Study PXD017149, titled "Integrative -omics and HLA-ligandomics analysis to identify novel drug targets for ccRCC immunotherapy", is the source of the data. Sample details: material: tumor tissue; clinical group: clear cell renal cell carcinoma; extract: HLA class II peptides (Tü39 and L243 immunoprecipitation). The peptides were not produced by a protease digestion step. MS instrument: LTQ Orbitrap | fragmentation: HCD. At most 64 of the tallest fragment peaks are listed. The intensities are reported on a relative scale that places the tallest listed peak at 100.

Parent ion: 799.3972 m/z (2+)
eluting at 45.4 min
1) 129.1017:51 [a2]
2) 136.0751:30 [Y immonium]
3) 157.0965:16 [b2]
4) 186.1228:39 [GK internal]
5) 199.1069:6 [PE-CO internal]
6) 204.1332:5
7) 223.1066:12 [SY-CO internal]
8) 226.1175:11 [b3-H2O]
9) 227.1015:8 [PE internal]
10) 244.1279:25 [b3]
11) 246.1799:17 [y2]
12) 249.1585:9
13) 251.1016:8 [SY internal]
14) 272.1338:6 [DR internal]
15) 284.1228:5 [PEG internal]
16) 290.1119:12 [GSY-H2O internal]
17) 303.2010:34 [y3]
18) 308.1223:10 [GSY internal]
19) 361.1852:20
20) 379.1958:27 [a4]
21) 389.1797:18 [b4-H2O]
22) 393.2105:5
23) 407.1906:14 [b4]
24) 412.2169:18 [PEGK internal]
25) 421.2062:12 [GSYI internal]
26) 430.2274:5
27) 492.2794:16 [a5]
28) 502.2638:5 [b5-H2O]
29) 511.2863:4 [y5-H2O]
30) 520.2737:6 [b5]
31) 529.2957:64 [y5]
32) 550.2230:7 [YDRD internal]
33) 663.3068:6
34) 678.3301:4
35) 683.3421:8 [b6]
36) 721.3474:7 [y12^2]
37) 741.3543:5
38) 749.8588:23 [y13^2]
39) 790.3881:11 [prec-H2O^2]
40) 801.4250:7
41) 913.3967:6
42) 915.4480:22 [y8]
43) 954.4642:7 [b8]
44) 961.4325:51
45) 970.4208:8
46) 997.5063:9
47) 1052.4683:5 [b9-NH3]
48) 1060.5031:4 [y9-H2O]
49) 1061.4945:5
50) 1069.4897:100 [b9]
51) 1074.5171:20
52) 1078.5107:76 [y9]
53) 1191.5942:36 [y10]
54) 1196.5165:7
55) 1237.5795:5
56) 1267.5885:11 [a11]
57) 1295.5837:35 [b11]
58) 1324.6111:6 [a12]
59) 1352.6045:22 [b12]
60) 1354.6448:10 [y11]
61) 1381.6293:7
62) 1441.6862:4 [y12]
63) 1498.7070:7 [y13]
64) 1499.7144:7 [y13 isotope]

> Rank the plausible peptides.
VGSYIYDRDPEGKV (prob. 0.99)

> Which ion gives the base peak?
m/z 1069.4897 represents b9, namely the first 9 residues (VGSYIYDRD), charge 1+.

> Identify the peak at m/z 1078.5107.
For m/z 1078.5107, the assignment is y9: the last 9 residues (YDRDPEGKV), charge 1+.

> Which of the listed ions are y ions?
y2, y3, y5, y8, y9, y10, y11, y12 and y13.